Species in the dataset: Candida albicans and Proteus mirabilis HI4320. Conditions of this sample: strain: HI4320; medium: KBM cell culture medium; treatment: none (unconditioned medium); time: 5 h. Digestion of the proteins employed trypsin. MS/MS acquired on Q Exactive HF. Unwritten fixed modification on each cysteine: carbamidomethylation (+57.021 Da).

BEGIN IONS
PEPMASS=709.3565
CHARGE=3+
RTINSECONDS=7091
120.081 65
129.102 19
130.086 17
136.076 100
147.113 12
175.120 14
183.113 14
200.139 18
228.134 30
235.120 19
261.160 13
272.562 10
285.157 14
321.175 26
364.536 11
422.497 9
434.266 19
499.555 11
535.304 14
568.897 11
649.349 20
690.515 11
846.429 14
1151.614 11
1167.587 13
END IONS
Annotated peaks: 147.113 y1; 321.175 y3; 434.266 y4; 535.304 y5; 649.349 y6; 228.134 b2; 1167.587 b10; 129.102 y1-H2O; 130.086 y1-NH3; 200.139 a2; 235.120 internal HP; 120.081 immonium F; 136.076 immonium Y
Leading candidate: LNLVHPTDYNYFNTLSSK
Estimated confidence: probable
PTMs: none | Chemical formula: C97H144N24O30 | Theoretical neutral mass: 2125.0480 Da | Precursor mass error: -0.2 ppm | Matched intensity: 72% | Source protein: NAD kinase (nadK, B4F060) | Stretches of unproven order: L1-N2, L3-N10, Y11-F12